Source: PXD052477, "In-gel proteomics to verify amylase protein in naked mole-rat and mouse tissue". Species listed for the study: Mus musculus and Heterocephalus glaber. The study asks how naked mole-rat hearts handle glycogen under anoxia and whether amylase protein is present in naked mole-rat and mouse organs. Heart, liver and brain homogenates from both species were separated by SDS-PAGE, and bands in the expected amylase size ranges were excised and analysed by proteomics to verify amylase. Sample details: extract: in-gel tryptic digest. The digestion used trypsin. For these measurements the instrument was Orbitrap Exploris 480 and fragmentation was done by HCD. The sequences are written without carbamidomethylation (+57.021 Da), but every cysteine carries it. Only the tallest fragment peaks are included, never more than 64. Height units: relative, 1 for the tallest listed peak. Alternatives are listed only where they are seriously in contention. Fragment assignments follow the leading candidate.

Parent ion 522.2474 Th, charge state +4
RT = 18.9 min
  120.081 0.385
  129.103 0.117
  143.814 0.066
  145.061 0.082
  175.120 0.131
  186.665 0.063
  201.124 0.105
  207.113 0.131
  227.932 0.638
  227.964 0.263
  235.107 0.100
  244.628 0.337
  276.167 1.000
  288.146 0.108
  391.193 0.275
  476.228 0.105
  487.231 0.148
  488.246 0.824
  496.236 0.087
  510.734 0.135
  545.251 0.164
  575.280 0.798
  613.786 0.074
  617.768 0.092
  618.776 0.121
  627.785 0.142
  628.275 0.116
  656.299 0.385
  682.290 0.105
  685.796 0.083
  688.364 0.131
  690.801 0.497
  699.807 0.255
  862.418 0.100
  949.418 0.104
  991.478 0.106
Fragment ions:
mz,ion
175.120,y1
276.167,y2
391.193,y3
488.246,y4
244.628,y4²⁺
575.280,y5
288.146,y5²⁺
688.364,y6
862.418,y17²⁺
235.107,b2
476.228,b9²⁺
627.785,b12²⁺
656.299,b13²⁺
699.807,b14²⁺
510.734,b10-H2O²⁺
618.776,b12-H2O²⁺
690.801,b14-H2O²⁺
207.113,a2
145.061,int. GS
201.124,int. SL
120.081,imm F
Suggested sequence: FSQSVHHGASSEGSLSPDTR 0.99
Mods: none
Error: +4.5 ppm
Intensity explained: 73%
Backbone bonds with an ion: 11 of 19
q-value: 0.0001
Protein's organism: Heterocephalus glaber
Observed mass: 2084.960 Da
Residues whose order the peaks leave open: F1-S2, S4-A9, S10-E12